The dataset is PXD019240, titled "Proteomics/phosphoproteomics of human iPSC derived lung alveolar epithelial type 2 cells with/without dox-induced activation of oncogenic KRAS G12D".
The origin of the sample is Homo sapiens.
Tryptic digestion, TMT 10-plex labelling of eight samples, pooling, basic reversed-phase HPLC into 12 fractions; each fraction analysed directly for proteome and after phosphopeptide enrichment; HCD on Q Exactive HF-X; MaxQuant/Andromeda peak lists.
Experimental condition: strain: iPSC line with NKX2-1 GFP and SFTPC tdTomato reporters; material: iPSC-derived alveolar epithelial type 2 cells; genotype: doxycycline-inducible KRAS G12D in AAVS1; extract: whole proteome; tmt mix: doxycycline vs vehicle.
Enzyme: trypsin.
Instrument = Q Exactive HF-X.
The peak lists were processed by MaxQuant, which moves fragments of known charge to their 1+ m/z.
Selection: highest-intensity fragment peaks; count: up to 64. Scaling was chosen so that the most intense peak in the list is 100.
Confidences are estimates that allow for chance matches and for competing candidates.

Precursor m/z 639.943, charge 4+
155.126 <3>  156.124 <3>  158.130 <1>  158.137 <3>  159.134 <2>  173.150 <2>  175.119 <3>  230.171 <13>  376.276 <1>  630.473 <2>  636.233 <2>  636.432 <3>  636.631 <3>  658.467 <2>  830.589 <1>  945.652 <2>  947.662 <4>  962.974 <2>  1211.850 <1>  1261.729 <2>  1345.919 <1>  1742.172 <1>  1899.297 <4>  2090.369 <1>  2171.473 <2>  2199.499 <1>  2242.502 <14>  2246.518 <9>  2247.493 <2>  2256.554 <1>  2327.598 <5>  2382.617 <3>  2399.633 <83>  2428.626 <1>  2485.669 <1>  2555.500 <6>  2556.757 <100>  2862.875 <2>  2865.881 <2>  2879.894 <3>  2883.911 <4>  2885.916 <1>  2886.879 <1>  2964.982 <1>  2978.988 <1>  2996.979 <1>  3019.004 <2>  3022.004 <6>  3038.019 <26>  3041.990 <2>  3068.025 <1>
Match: [TMT6plex]-AK[TMT6plex]PVK[TMT6plex]ASK[TMT6plex]PK[TMT6plex]K[TMT6plex] (prob. 0.90)
Chemical formula: C102[13C]24H220N22[15N]6O25; Calculated mass: 2555.7432 Da; Intensity explained: 37%; Bond coverage: 5 of 10; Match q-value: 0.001; From protein: Histone H1.0 (H1-0, P07305); Protein positions: 165-175; Species: Homo sapiens
Marked peaks: y1 at 376.276; y3 at 830.589; y6 at 1345.919; y9 at 1899.297; y10 at 2256.554; b2 at 658.467; b5 at 1211.850; a2 at 630.473; prec at 2556.757; intact tag at 230.171